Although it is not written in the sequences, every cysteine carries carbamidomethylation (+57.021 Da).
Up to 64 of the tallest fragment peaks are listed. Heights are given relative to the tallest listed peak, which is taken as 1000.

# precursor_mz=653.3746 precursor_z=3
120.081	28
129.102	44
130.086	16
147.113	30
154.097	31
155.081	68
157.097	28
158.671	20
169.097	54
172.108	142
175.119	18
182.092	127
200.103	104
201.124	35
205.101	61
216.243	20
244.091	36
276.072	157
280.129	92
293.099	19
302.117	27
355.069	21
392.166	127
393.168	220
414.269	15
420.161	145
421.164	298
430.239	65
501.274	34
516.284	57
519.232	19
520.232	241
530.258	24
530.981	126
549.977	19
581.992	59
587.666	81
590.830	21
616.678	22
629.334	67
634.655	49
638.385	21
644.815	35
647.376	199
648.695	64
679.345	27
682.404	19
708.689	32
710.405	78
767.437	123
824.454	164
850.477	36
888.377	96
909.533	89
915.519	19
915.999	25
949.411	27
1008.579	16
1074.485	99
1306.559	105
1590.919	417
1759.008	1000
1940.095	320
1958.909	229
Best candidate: QAPAPTVIRDPPSITPAVK
Reliability: high
Explained intensity: 39%
Backbone bonds with an ion: 8 of 18
From protein: Chromatin assembly factor 1 subunit B (CHAF1B, Q13112)
Location: 439-457
Organism: Homo sapiens
Observed mass: 1957.102 Da
Stretches of unproven order: P3-A4, P5-V7, R9-D10, P11-T15, P16-V18
Marked peaks: 1759.008 -> y17, 1590.919 -> y15, 647.376 -> y12^2, 172.108 -> a2, 182.092 -> b2-18, 200.103 -> b2, 280.129 -> b3-17, 909.533 -> y9, 516.284 -> b10-18^2, 129.102 -> y1-18, 147.113 -> y1, 590.830 -> y11^2, 638.385 -> y12-18^2, 915.519 -> y18^2, 130.086 -> y1-17, 414.269 -> y4

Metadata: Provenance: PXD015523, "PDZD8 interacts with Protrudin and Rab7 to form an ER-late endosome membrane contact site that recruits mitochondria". The sample material stems from Homo sapiens. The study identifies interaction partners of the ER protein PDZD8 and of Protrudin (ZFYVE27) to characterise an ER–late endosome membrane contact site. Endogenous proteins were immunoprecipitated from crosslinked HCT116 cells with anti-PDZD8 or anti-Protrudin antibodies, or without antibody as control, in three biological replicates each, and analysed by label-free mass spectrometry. Sample conditions: strain: HCT116; material: cells; treatment: DSP crosslinking; extract: immunoprecipitation, on-bead tryptic digest. Digest: trypsin. The peptides were measured on Q Exactive Plus. Multiply charged fragments may be listed at their singly charged m/z, since the data were charge-deconvoluted.